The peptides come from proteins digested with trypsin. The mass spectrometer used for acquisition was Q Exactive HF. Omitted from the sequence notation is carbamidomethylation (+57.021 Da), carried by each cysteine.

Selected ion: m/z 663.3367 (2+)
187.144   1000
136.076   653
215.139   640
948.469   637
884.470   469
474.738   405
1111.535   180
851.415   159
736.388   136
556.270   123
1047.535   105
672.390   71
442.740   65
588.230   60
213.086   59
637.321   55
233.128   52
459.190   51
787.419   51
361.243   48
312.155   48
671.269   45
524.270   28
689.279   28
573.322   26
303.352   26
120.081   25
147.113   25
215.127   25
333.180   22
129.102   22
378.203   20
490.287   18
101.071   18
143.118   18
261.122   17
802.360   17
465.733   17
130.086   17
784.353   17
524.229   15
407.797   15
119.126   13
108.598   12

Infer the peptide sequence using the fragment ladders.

A precursor at m/z 663.3367 with charge 2+ means a neutral mass of 1324.659 Da.

The y ladder begins at 19.018 (water plus a proton) and is read from the C-terminus:
y1 147.113: +128.095 = K
y3 361.243: +214.130 = a gap (could be L/I + T, in either order)
y4 490.287: +129.044 = E
y5 637.321: +147.034 = M(+15.99)
y6 736.388: +99.067 = V
y7 851.415: +115.027 = D
y8 948.469: +97.054 = P
y9 1111.535: +163.066 = Y
The gap from the last y ion to the whole peptide (MH+) is 214.13, which corresponds to a gap (could be L/I + T, in either order)

With a proton (1.007) as the starting point, the b ladder from the N-terminus reads:
b2 215.139: +214.132 = a gap (could be L/I + T, in either order)
b3 378.203: +163.064 = Y

That gives {214.132}YPDVM(+15.99)E{214.130}K; these steps do not settle the rest.

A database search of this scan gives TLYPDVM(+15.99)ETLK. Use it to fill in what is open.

TL accounts for the 214.132 gap (calc. 214.132).
TL accounts for the 214.130 gap (calc. 214.132).
Peptide mass: 1324.658 Da (calculated).

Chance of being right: 0.99
Ions assigned:
- 187.144: a2
- 136.076: imm Y
- 215.139: b2
- 948.469: y8
- 884.470: y8-CH4SO
- 474.738: y8++
- 1111.535: y9
- 851.415: y7
- 736.388: y6
- 556.270: y9++
- 1047.535: y9-CH4SO
- 672.390: y6-CH4SO
- 442.740: y8-CH4SO++
- 588.230: internal PDVM(+15.99)E
- 213.086: internal PD
- 637.321: y5
- 233.128: internal YP-CO
- 459.190: internal PDVM(+15.99)
- 787.419: y7-CH4SO
- 361.243: y3
- 312.155: internal PDV
- 524.270: y9-CH4SO++
- 689.279: internal PDVM(+15.99)ET
- 573.322: y5-CH4SO
- 147.113: y1
- 129.102: y1-H2O
- 378.203: b3
- 490.287: y4
- 261.122: internal YP
- 465.733: y8-H2O++
- 130.086: y1-NH3